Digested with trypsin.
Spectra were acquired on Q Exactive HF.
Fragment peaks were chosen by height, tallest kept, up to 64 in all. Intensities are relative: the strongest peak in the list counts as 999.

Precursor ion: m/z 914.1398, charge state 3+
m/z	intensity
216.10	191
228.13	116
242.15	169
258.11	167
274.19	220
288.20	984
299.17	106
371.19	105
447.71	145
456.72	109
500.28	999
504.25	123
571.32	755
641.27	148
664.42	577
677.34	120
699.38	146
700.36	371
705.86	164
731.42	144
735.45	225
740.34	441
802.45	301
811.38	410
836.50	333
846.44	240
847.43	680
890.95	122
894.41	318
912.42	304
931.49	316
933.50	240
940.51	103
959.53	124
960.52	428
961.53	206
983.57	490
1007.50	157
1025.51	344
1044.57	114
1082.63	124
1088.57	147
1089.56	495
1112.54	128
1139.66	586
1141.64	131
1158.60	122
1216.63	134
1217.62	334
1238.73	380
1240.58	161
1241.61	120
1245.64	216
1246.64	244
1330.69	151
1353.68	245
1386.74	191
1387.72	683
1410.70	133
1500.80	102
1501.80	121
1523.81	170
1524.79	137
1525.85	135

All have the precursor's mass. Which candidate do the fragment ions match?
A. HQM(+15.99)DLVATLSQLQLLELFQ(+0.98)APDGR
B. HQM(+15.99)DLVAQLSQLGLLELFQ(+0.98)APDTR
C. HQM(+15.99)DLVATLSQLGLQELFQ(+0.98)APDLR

C
Count the b and y ions that match: 12 for A, 3 for B and 23 for C.

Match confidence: 98%
Fragment ions: internal SQ (216.10); internal QL (242.15); internal QE (258.11); y2 (288.20); internal QLG (299.17); internal LQE (371.19); b8-H2O++ (447.71); b8++ (456.72); y4 (500.28); b9-H2O++ (504.25); y5 (571.32); b5 (641.27); b12++ (677.34); y6 (700.36); b13++ (705.86); b6 (740.34); b7 (811.38); y7 (847.43); b16++ (890.95); b8-H2O (894.41); b8 (912.42); y8 (960.52); b9-H2O (1007.50); b9 (1025.51); y9 (1089.56); b10 (1112.54); y10 (1217.62); y11 (1330.69); b12 (1353.68); y12 (1387.72); b13 (1410.70); y13 (1500.80); y13 13C (1501.80)